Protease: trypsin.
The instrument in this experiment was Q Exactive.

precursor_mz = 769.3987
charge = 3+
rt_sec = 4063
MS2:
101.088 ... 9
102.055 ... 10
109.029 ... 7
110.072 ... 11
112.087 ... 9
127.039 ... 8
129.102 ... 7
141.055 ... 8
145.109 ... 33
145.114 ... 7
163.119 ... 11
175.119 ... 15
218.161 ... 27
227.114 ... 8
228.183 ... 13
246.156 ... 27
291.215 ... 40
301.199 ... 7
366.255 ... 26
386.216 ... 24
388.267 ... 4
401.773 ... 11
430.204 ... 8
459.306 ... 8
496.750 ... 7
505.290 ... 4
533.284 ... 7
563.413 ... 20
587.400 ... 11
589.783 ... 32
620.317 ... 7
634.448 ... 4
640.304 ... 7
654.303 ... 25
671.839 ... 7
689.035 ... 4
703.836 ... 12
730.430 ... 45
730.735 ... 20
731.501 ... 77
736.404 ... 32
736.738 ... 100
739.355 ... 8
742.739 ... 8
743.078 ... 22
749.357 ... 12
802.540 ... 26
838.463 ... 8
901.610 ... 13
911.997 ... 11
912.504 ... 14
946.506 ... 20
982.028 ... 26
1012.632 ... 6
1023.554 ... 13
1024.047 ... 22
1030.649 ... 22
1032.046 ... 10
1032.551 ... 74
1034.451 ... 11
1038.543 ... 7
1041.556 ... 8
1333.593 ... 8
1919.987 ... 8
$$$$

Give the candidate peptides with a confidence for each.
[iTRAQ4plex]-TAS[Phospho]FSESRADEVAPAK[iTRAQ4plex]K[iTRAQ4plex]
Match probability: 99%

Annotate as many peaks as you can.
291.22 y1 +K[iTRAQ4plex]; 563.41 y2 +K[iTRAQ4plex]; 634.45 y3 +A; 731.50 y4 +P; 366.26 y4^2+; 802.54 y5 +A; 401.77 y5^2+; 901.61 y6 +V; 1030.65 y7 +E; 730.43 y11^2+; 838.46 y13^2+ +SE; 912.00 y14^2+ +F; 246.16 b1 +[iTRAQ4plex]-T; 1012.63 y7-H2O; 946.51 y15-H3PO4^2+; 982.03 y16-H3PO4^2+; 386.22 b3-H3PO4; 533.28 b4-H3PO4; 620.32 b5-H3PO4; 749.36 b6-H3PO4; 496.75 b8-H3PO4^2+; 589.78 b10-H3PO4^2+; 654.30 b11-H3PO4^2+; 703.84 b12-H3PO4^2+; 739.36 b13-H3PO4^2+; 218.16 a1; 736.74 prec-H3PO4^3+; 430.20 internal-SRAD; 102.06 immonium E; 112.09 immonium R-NH3; 145.11 intact tag; 912.50 y14^2+ iso1

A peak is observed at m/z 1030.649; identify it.
The ion y7 gives the peak at m/z 1030.649; it corresponds to the last 7 residues (EVAPAKK), charge 1+.

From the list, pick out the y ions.
y1, y2, y3, y4, y5, y6, y7, y11, y13 and y14.